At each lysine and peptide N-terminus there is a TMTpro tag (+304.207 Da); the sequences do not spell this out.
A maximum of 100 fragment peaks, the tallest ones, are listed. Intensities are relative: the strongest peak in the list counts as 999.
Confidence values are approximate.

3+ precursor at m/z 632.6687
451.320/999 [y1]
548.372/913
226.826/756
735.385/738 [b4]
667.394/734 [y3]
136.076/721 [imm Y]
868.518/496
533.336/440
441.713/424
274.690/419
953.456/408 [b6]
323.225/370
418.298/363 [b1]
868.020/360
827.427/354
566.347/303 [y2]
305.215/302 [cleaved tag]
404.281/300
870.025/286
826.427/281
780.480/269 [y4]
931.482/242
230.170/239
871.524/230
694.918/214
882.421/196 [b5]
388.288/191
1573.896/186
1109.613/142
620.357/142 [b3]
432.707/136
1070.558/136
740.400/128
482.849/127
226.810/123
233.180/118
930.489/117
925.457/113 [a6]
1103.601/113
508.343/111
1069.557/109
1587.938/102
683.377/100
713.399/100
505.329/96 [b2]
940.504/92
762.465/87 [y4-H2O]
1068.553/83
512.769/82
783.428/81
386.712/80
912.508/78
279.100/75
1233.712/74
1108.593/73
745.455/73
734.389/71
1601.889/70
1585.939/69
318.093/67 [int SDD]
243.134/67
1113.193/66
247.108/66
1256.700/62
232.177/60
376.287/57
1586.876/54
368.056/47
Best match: ISDDM(+15.99)AYLTDK
Confidence: very high, 99%
Competing matches: n/a
Mods: oxidation on M5
Matched intensity: 36%
Bonds covered: 10 of 10
From protein: ABC-type organic solvent resistance transport system substrate-bindin protein (Bd3803, Q6MGW6)
Residues: 206-216
Stretches of unproven order: none

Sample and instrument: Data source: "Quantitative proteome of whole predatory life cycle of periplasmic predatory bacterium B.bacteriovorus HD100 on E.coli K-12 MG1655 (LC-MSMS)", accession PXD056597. Material from Bdellovibrio bacteriovorus HD100 was analysed. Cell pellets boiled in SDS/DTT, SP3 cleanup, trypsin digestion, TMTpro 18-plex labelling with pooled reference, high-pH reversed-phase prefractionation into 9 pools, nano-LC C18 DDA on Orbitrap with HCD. Conditions of this sample: strain: HD100 and K-12 MG1655; material: cell pellet; genotype: wild type; medium: Ca/HEPES buffer. Digestion enzyme: trypsin. Data were collected on Orbitrap Fusion Lumos.